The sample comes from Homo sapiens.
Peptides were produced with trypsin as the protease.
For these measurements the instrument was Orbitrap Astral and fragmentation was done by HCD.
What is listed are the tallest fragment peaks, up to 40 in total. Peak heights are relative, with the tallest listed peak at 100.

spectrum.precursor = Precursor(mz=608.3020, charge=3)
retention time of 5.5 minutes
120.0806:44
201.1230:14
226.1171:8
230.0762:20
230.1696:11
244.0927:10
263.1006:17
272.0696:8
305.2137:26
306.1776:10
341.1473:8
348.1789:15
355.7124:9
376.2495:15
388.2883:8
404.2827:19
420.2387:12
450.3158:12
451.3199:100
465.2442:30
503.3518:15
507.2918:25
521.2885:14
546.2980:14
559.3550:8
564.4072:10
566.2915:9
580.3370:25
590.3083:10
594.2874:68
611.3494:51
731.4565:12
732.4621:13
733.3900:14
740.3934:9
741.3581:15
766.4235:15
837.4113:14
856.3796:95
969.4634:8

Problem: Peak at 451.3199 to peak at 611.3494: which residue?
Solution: Measured gap 160.0295 versus residue mass 160.0306: a match to cysteine (C) with carbamidomethylation.

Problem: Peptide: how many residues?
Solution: The peptide has 9 residues.

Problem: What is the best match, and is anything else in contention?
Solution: [TMTpro]-C[Carbamidomethyl]EFDINEC[Carbamidomethyl]K[TMTpro] (very high, 99%)

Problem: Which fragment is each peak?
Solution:
120.08,imm F
244.09,internal-NE
263.10,internal-FD
305.21,intact tag
306.18,y2++
451.32,y1
465.24,b1
566.29,a2
594.29,b2
611.35,y2
740.39,y3
741.36,b3
837.41,y4-NH3
856.38,b4
969.46,b5

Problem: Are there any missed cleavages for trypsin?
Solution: No.

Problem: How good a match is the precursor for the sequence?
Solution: The computed m/z is 608.3035; the error is therefore -2.5 ppm.

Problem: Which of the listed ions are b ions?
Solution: b1, b2, b3, b4 and b5.

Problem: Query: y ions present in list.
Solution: y1, y2 and y3.